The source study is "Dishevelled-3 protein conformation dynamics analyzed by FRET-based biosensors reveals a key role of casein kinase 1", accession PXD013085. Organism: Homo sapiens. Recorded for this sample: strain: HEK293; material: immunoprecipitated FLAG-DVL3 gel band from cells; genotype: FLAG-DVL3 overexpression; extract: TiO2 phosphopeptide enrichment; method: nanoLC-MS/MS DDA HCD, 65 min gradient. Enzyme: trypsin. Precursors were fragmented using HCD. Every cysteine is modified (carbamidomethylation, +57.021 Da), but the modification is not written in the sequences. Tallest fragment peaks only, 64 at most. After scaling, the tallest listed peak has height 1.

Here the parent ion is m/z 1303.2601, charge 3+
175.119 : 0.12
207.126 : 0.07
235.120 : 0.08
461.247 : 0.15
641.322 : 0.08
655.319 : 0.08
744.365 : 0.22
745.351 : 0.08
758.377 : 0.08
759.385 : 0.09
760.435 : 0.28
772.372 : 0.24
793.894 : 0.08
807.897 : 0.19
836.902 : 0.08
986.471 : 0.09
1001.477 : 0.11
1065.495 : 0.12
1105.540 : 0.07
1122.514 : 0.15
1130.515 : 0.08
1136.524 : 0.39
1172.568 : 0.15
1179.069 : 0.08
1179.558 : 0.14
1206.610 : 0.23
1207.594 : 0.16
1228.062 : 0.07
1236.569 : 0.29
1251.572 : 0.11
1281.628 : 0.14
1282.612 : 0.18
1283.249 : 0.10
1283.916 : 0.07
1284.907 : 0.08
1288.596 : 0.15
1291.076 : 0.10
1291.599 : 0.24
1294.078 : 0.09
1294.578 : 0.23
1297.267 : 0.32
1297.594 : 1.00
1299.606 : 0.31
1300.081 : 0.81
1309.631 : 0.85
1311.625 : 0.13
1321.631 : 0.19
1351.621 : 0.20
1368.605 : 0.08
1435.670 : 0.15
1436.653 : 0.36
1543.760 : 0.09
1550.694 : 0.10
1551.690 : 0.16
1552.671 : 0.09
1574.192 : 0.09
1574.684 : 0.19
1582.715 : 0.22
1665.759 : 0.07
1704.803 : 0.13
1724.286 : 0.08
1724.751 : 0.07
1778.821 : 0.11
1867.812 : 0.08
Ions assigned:
175.119: y1 +R
461.247: y4 +SAQ
760.435: y7 +SLV
1105.540: y10 +ETD
1206.610: y11 +T
1321.631: y12 +D
1436.653: y13 +N(deam)
1551.690: y14 +D
1778.821: y16 +NL
1251.572: y24 2+
1300.081: y25 2+ +P
1368.605: y26 2+ +H
1582.715: y30 2+
744.365: b8
1172.568: b12
1309.631: b13 +H
655.319: b13 2+
1543.760: b15 +PH
772.372: b15 2+
807.897: b16 2+ +A
1065.495: b22 2+
1122.514: b23 2+ +N
1179.069: b24 2+ +L
1236.569: b25 2+ +D
1294.078: b26 2+ +N(deam)
1351.621: b27 2+ +D
1574.684: b31 2+
1724.286: b34 2+ +SLV
1291.076: y25-H2O 2+
1574.192: y30-NH3 2+
1291.599: b13-H2O
1228.062: b25-NH3 2+
1665.759: b33-H2O 2+
1297.267: precursor-H2O 3+
1297.594: precursor-NH3 3+
207.126: internal HP-CO
235.120: internal HP
1294.578: b26 2+ isotope
Candidates:
1. TGGIGDSRPPSFHPHAGGGSQENLDN(deam)DTETDSLVSAQR, high
Modifications: deamidation on N26 | Molecular formula: C160H247N51O64 | Mass error: -1.4 ppm | Bond coverage: 16 of 37 | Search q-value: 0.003